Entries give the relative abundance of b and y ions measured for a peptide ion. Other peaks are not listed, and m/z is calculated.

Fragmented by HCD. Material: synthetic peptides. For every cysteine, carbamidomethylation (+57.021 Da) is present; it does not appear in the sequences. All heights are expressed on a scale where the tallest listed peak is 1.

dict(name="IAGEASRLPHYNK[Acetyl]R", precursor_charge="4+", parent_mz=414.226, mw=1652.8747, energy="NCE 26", mz=[175.119,185.128,343.185,428.570,428.725,459.267,471.585,490.592,514.271,563.317,598.315,606.833,622.331,642.352,685.363,706.873,735.384,759.390,856.442], i=[0.01,0.04,0.01,0.04,0.03,0.06,0.06,0.52,1.00,0.01,0.02,0.09,0.15,0.29,0.02,0.09,0.17,0.03,0.01], annotation=["y1","b2","b7^2+","y10^3+","y6^2+","y3","y11^3+","y12^3+","y13^3+","y8^2+","b11^2+","y9^2+","y4","y10^2+","b7","y11^2+","y12^2+","y5","y6"])

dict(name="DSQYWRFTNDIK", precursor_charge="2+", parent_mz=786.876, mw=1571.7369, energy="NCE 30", mz=[147.113,203.066,260.197,331.125,375.224,489.267,494.188,540.285,542.746,590.314,599.767,621.817,657.281,680.267,685.846,729.362,737.383,836.369,893.484,983.437,1079.563,1084.485,1198.528,1242.627,1313.555,1426.639], i=[0.66,0.05,1.00,0.16,0.07,0.06,0.11,0.02,0.01,0.04,0.03,0.05,0.09,0.02,0.06,0.37,0.07,0.10,0.07,0.16,0.09,0.05,0.13,0.08,0.84,0.10], annotation=["y1","b2","y2","b3","y3","y4","b4","y8^2+","b8^2+","y5","b9^2+","y9^2+","b10^2+","b5","y10^2+","y11^2+","y6","b6","y7","b7","y8","b8","b9","y9","b10","b11"])

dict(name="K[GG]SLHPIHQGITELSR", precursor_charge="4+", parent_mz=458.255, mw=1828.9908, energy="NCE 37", mz=[175.119,262.151,303.166,352.530,375.235,409.232,452.248,463.253,504.278,520.778,528.291,556.802,577.320,580.320,605.325,625.846,694.376,718.409,775.431,790.457,794.434,903.489,927.516,1040.548,1153.632,1250.685], i=[0.26,0.33,0.03,0.15,0.59,0.02,0.01,0.02,0.50,0.18,0.28,0.03,0.02,0.06,1.00,0.10,0.02,0.11,0.34,0.03,0.02,0.16,0.01,0.08,0.02,0.06], annotation=["y1","y2","y5^2+","b8^3+","y3","b10^3+","y8^2+","y12^3+","y4","y9^2+","b8^2+","b9^2+","y10^2+","b4","y5","y11^2+","y12^2+","y6","y7","b6","y14^2+","y8","b7","y9","y10","y11"])

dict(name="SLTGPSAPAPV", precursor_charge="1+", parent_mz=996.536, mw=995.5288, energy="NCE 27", mz=[201.123,215.139,286.176,302.171,359.193,383.229,454.266,456.245,541.298,543.277,614.314,638.351,695.372,711.367,782.404,796.420,879.457], i=[0.01,0.99,0.05,0.01,0.03,1.00,0.24,0.05,0.02,0.06,0.60,0.32,0.32,0.08,0.49,0.15,0.02], annotation=["b2","y2","y3","b3","b4","y4","y5","b5","y6","b6","b7","y7","y8","b8","b9","y9","b10"])

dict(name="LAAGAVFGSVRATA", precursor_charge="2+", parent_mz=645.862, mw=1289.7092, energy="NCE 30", mz=[185.128,191.103,256.166,313.187,384.224,404.719,418.241,483.293,517.309,604.341,630.361,661.363,808.431,907.500,1029.584,1035.558,1106.595], i=[0.35,0.01,0.38,0.06,0.15,0.03,0.07,0.11,0.05,0.09,0.02,0.48,1.00,0.16,0.01,0.24,0.21], annotation=["b2","y2","b3","b4","b5","y8^2+","y4","b6","y5","y6","b7","y7","y8","y9","b11","y11","y12"])

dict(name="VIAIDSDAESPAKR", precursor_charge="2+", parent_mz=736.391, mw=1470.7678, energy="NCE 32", mz=[175.119,213.160,284.197,303.214,379.711,397.281,471.304,480.741,512.308,538.254,558.336,594.796,599.340,630.315,686.857,687.378,714.367,758.416,873.442,960.474,1075.501,1188.585,1259.623,1372.707], i=[0.16,0.67,0.74,0.02,0.01,0.03,0.16,0.10,0.03,0.14,0.29,0.24,0.01,0.48,0.11,0.21,0.01,0.31,0.20,0.47,1.00,0.29,0.63,0.02], annotation=["y1","b2","b3","y2","y7^2+","b4","y4","y9^2+","b5","y10^2+","y5","y11^2+","b6","y12^2+","y13^2+","y6","b7","y7","y8","y9","y10","y11","y12","y13"])

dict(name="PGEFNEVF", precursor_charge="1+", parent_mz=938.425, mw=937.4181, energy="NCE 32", mz=[155.081,166.086,284.124,431.193,545.235,674.278,773.346], i=[0.18,0.06,1.00,0.74,0.41,0.92,0.48], annotation=["b2","y1","b3","b4","b5","b6","b7"])

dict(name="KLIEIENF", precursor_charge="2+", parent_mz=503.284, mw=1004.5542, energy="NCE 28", mz=[166.086,242.186,242.660,280.129,355.270,363.723,409.172,484.313,522.256,597.397,651.298,726.440,840.483], i=[0.92,0.09,0.01,0.45,0.44,0.03,0.09,0.53,0.04,1.00,0.02,0.69,0.52], annotation=["y1","b2","b4^2+","y2","b3","b6^2+","y3","b4","y4","b5","y5","b6","b7"])

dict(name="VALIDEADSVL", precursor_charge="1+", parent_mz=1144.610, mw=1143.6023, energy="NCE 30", mz=[171.113,284.197,397.281,512.308,641.350,712.388,827.415,914.447], i=[0.24,1.00,0.23,0.15,0.17,0.12,0.18,0.08], annotation=["b2","b3","b4","b5","b6","b7","b8","b9"])

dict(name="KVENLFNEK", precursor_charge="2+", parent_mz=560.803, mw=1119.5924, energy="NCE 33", mz=[147.113,228.171,276.155,357.213,390.198,471.256,537.267,584.340,650.351,731.409,764.394,845.452,893.436,974.494,992.505], i=[0.27,0.13,0.19,0.06,0.46,0.05,0.46,0.17,0.21,0.13,0.32,0.11,1.00,0.10,0.68], annotation=["y1","b2","y2","b3","y3","b4","y4","b5","y5","b6","y6","b7","y7","b8","y8"])

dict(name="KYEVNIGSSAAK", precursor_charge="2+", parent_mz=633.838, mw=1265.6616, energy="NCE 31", mz=[147.113,218.150,289.187,292.166,376.219,402.716,421.208,463.251,520.273,560.785,569.791,633.357,747.404,804.425,846.468,891.457,975.511,978.489,1049.526,1120.563,1138.574], i=[0.49,0.33,0.13,0.29,0.13,0.09,0.27,0.11,0.87,0.02,0.02,0.78,0.80,0.02,0.58,0.04,1.00,0.07,0.16,0.13,0.87], annotation=["y1","y2","y3","b2","y4","b7^2+","b3","y5","y6","b11^2+","y11^2+","y7","b6","b7","y9","b8","y10","b9","b10","b11","y11"])